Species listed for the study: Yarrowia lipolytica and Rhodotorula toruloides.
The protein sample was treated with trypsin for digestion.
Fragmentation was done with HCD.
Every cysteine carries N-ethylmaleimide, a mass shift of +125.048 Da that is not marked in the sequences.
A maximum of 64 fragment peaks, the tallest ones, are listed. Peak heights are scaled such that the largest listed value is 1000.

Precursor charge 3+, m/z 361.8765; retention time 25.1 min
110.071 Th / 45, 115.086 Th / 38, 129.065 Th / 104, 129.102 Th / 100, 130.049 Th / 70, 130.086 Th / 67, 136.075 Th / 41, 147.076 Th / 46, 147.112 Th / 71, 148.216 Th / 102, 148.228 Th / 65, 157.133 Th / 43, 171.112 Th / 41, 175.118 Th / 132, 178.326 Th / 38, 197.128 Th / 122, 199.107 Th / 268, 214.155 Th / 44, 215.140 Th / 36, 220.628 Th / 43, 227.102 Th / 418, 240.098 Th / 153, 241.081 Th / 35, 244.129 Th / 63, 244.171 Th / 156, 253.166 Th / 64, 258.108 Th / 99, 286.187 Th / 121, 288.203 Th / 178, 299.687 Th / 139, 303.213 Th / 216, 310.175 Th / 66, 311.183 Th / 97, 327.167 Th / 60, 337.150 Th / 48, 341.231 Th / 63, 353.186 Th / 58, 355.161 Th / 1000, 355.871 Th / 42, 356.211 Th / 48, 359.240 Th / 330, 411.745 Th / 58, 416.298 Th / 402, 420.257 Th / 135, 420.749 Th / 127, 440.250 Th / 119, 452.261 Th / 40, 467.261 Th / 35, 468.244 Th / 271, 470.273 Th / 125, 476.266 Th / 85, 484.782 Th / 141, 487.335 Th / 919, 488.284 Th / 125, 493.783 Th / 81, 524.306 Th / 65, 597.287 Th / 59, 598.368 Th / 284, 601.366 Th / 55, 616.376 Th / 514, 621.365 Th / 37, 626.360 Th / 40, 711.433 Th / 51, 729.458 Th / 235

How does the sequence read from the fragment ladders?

Precursor: m/z 361.8765; charge: 3+; neutral mass: 1082.608 Da.

y series from the C-terminal end, starting value H2O + H+ (19.018):
y1 147.112: +128.094 = K
y2 303.213: +156.101 = R
y3 416.298: +113.085 = L/I
y4 487.335: +71.037 = A
y5 616.376: +129.041 = E
y6 729.458: +113.082 = L/I
Subtract the last y ion from the whole peptide (MH+): 354.16 = an unread stretch

b ladder from the N-terminus, baseline proton = 1.007:
b2 227.102: +226.095 = maybe E + P; order not shown
b3 355.161: +128.059 = Q
b4 468.244: +113.083 = L/I
b5 597.287: +129.043 = E

Partial sequence: [gap 226.095]QLEALRK. I and L are not distinguished.

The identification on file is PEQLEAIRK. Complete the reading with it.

The gap of 226.095 is PE, calculated 226.095.
Calculated mass 1082.608 Da; observed 1082.608 Da.

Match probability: 0.99
Ion assignments: 129.102 [y1-H2O]; 130.086 [y1-NH3]; 147.112 [y1]; 199.107 [a2]; 227.102 [b2]; 240.098 [EQ-H2O internal]; 244.171 [y4++]; 258.108 [EQ internal]; 286.187 [y2-NH3]; 299.687 [y5-H2O++]; 303.213 [y2]; 327.167 [a3]; 337.150 [b3-H2O]; 341.231 [AIR internal]; 355.161 [b3]; 355.871 [prec-H2O+++]; 416.298 [y3]; 420.257 [y7-H2O++]; 420.749 [y7-NH3++]; 440.250 [a4]; 468.244 [b4]; 470.273 [EAIR internal]; 484.782 [y8-H2O++]; 487.335 [y4]; 493.783 [y8++]; 597.287 [b5]; 598.368 [y5-H2O]; 616.376 [y5]; 729.458 [y6]